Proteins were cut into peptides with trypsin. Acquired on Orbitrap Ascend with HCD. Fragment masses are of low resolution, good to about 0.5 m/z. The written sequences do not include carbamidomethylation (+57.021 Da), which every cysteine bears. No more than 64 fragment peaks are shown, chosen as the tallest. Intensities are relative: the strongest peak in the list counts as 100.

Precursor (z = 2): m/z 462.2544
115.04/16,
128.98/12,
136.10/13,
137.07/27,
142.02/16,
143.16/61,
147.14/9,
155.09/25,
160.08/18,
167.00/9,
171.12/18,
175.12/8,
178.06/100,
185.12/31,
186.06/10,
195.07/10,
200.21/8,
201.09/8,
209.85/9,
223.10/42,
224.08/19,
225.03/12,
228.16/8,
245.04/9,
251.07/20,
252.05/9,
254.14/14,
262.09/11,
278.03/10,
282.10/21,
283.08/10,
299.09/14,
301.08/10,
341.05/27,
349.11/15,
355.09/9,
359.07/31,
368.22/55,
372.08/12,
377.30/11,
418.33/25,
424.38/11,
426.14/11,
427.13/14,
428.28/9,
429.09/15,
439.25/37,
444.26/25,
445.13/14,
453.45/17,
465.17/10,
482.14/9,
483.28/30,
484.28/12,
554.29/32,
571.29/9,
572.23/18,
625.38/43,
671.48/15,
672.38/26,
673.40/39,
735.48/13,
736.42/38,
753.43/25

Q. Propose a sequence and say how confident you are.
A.
* AVQADGQVK(+8), very strong

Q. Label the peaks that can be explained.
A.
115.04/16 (?),
128.98/12 (?),
136.10/13 (?),
137.07/27 (y1-H2O),
142.02/16 (?),
143.16/61 (a2),
147.14/9 (?),
155.09/25 (y1),
160.08/18 (?),
167.00/9 (?),
171.12/18 (b2),
175.12/8 (?),
178.06/100 (?),
185.12/31 (?),
186.06/10 (?),
195.07/10 (?),
200.21/8 (?),
201.09/8 (?),
209.85/9 (?),
223.10/42 (?),
224.08/19 (?),
225.03/12 (?),
228.16/8 (?),
245.04/9 (?),
251.07/20 (?),
252.05/9 (?),
254.14/14 (y2),
262.09/11 (?),
278.03/10 (?),
282.10/21 (b3-NH3),
283.08/10 (?),
299.09/14 (b3),
301.08/10 (?),
341.05/27 (?),
349.11/15 (?),
355.09/9 (?),
359.07/31 (?),
368.22/55 (?),
372.08/12 (?),
377.30/11 (y7++),
418.33/25 (?),
424.38/11 (?),
426.14/11 (?),
427.13/14 (?),
428.28/9 (?),
429.09/15 (?),
439.25/37 (y4),
444.26/25 (?),
445.13/14 (?),
453.45/17 (prec-H2O++),
465.17/10 (?),
482.14/9 (?),
483.28/30 (?),
484.28/12 (?),
554.29/32 (y5),
571.29/9 (?),
572.23/18 (?),
625.38/43 (y6),
671.48/15 (?),
672.38/26 (?),
673.40/39 (?),
735.48/13 (?),
736.42/38 (?),
753.43/25 (y7)

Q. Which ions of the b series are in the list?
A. b2 and b3.